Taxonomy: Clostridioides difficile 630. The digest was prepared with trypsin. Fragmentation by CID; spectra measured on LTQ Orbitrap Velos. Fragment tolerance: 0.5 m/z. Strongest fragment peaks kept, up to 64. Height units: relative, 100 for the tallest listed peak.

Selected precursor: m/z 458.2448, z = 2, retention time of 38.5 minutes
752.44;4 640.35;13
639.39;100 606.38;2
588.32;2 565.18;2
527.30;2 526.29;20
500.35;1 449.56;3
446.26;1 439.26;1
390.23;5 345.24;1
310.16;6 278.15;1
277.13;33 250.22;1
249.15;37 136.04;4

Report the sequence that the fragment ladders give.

Charge 2+ and m/z 458.2448 put the neutral mass of the precursor at 914.475 Da.

y series (read from the C-terminus; start 19.018, water plus a proton):
y2 310.16: +291.14 = possibly K/Q + Y (order not shown)
y3 439.26: +129.10 = E
y4 526.29: +87.03 = S
y5 639.39: +113.10 = L/I
y6 752.44: +113.05 = L/I
Taking the last y ion from MH+ leaves 163.04 = Y

b series (read from the N-terminus; start 1.007, a proton):
b2 277.13: +276.12 = possibly E + F, or E + M(+15.99), or L/I + Y (order not shown)
b3 390.23: +113.10 = L/I
b5 606.38: +216.15 = possibly C + L/I, or D + T, or E + S (order not shown)
Between the last b ion and the whole peptide (MH+ - H2O): 291.09 = possibly K/Q + Y (order not shown)

Result: YLLSE{291.14}, incomplete where a mass is shown. L = Leu or Ile.

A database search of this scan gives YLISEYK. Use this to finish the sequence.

291.14: YK, 291.158 by calculation
Calculated mass 914.475 Da; observed 914.475 Da.

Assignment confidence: 0.99
Peak identities: y2 310.16, y3 439.26, y4 526.29, y5 639.39, y6 752.44, b2 277.13, b3 390.23, b5 606.38, b5-H2O 588.32, a2 249.15, y4 M+1 527.30, y5 M+1 640.35